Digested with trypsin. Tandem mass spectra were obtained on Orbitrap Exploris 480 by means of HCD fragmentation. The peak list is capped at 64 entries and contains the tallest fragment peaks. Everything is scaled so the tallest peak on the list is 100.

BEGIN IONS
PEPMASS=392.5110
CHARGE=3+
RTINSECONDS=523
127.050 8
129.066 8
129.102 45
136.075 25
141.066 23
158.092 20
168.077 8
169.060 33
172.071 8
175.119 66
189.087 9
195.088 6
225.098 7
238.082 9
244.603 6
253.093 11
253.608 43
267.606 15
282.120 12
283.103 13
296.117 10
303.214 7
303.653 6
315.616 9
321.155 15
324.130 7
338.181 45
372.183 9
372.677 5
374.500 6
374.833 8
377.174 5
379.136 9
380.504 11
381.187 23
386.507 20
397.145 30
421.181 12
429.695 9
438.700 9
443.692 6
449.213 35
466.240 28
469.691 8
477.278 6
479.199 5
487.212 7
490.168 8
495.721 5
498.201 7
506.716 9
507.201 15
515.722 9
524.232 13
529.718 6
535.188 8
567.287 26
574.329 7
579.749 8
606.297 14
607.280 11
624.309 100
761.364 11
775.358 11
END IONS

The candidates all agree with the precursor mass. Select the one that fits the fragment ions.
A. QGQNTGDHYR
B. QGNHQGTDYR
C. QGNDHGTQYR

Answer: C
Matched fragment ions of the b and y series: 4 for A, 5 for B and 10 for C.

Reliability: high, 99%
Fragment ions:
mz,ion
136.075,Y immonium
158.092,a2
168.077,b2-H2O
169.060,b2-NH3
172.071,GN internal
175.119,y1
195.088,HG internal
225.098,DH-CO internal
253.093,DH internal
267.606,b5-H2O^2+
282.120,b3-H2O
283.103,b3-NH3
296.117,b6-H2O^2+
303.653,y5-H2O^2+
321.155,y2-NH3
338.181,y2
372.183,y6-H2O^2+
372.677,y6-NH3^2+
381.187,y6^2+
386.507,p-H2O^3+
397.145,b4-H2O
429.695,y7-H2O^2+
438.700,y7^2+
449.213,y3-NH3
466.240,y3
487.212,y8-NH3^2+
495.721,y8^2+
515.722,y9-NH3^2+
524.232,y9^2+
535.188,b5-NH3
567.287,y4
606.297,y5-H2O
607.280,y5-NH3
624.309,y5
761.364,y6